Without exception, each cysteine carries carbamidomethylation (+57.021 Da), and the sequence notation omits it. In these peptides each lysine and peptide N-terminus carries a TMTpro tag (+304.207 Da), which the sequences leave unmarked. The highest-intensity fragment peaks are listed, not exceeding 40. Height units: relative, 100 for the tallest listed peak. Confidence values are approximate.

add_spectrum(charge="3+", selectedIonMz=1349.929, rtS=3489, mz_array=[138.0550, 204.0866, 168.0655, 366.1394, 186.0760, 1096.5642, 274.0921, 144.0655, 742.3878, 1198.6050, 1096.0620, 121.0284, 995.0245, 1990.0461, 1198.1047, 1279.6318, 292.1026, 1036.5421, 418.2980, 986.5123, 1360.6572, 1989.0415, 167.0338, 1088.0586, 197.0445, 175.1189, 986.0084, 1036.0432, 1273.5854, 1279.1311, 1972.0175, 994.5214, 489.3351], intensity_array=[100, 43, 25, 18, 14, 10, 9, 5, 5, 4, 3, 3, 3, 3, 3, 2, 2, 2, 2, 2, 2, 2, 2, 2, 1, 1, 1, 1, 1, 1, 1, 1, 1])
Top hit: LANLTQGEDQYYLR plus an N-glycan near 2060 Da; its composition is open
Reliability: 90%
Measured neutral mass: 4046.765 Da
Matched peaks:
mz,ion
138.0550,HexNAc fragment oxonium
144.0655,HexNAc fragment oxonium
168.0655,HexNAc-2H2O oxonium
175.1189,y1
186.0760,HexNAc-H2O oxonium
204.0866,HexNAc oxonium
274.0921,NeuAc-H2O oxonium
292.1026,NeuAc oxonium
366.1394,HexHexNAc oxonium
418.2980,b1
489.3351,b2
742.3878,y5
994.5214,Y0²⁺
1096.0620,Y1²⁺

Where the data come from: Derived from Homo sapiens. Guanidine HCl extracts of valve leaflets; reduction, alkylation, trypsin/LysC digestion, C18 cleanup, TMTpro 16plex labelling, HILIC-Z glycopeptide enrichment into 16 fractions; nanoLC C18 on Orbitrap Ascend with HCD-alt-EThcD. Protein cleavage by trypsin. The measurements used Orbitrap Ascend as the mass spectrometer and HCD for fragmentation.